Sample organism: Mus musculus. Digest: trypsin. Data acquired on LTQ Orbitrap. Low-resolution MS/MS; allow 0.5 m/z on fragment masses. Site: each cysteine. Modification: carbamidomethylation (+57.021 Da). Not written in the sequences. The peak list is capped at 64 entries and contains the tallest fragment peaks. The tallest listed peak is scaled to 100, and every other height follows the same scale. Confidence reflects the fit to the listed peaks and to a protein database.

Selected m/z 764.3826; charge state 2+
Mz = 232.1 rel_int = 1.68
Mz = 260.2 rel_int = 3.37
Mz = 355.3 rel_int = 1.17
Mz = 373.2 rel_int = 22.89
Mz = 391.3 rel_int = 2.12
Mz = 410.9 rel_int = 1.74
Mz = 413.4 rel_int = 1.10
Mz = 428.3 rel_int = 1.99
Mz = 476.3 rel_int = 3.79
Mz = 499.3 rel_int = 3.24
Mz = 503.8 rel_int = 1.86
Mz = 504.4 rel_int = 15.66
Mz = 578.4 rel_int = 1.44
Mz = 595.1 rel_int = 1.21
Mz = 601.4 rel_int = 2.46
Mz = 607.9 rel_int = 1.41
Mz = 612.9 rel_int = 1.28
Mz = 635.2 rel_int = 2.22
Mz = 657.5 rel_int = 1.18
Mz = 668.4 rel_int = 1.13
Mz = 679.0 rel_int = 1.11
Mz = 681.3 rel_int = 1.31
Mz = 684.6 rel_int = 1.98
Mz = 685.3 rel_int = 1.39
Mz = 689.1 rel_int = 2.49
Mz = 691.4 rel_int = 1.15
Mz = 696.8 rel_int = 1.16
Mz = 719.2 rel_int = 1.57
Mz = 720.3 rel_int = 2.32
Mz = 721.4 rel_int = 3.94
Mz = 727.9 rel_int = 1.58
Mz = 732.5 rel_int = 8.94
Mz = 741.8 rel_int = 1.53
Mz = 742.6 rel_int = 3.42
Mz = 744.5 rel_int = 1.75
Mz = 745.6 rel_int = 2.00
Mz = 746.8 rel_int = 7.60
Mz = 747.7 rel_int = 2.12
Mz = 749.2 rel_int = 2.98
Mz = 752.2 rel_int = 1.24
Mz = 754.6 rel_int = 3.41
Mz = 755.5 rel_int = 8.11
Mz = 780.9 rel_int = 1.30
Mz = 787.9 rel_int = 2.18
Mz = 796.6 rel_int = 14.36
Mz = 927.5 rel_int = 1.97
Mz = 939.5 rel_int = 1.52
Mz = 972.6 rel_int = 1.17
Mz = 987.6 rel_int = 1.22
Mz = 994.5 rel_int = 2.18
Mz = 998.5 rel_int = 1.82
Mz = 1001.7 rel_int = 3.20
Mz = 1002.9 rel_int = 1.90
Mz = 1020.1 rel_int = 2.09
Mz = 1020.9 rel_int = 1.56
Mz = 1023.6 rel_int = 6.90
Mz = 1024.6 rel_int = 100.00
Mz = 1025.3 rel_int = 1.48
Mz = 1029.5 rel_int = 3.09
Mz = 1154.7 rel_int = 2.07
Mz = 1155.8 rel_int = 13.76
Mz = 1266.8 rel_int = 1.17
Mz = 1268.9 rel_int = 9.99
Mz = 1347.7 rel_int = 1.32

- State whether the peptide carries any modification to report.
  Yes. Reportable: a heavy SILAC label on R13.

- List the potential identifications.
  * CVLMPMPSLGFNR[Label:13C(6)]: high

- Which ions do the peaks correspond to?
  y4: 499.3
y7 +PSL: 796.6
y9 +PM: 1024.6
y10 +M: 1155.8
y11 +L: 1268.9
y11 2+: 635.2
b2 +CV: 260.2
b3 +L: 373.2
b4 +M: 504.4
b5 +P: 601.4
b6 +M: 732.5
b9 +PSL: 1029.5
a4: 476.3
a9: 1001.7
parent-H2O 2+: 755.5

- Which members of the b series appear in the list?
  b2, b3, b4, b5, b6 and b9.

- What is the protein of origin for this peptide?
  Protein YIPF4 (Yipf4, Q8C407), residues 96 to 108.